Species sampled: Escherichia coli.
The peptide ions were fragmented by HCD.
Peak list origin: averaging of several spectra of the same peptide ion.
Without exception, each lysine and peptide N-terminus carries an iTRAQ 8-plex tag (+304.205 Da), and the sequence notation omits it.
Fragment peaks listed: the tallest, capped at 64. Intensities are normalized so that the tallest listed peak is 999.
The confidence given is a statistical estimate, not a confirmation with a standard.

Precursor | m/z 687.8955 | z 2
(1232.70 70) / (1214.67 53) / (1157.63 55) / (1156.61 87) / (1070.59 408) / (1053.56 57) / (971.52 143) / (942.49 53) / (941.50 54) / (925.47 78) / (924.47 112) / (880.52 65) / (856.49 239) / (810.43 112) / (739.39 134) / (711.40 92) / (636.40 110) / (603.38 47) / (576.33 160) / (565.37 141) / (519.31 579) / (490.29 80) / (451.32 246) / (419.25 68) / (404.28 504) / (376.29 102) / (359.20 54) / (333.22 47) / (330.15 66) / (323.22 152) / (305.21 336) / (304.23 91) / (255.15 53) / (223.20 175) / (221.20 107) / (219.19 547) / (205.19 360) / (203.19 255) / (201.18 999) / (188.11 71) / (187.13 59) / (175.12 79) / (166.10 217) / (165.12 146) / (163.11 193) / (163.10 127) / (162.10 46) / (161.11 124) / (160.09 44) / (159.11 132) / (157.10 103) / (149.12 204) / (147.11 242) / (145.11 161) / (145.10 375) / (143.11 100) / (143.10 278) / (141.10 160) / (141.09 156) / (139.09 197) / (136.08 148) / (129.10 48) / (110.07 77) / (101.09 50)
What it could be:
  VN(deam)GYANK, probability 99%
Mods: deamidation on N2
Calculated monoisotopic mass: 1373.7764 Da
Explained intensity: 30%
Bond coverage: 6 of 6
Order not shown by the fragments: none
Fragment ions: 519.31: b2, 404.28: b1, 305.21: intact tag, 451.32: y1, 856.49: y5, 576.33: b3, 136.08: imm(Y), 971.52: y6, 565.37: y2, 739.39: b4, 924.47: b6, 810.43: b5, 636.40: y3, 376.29: a1, 711.40: a4, 925.47: b6 13C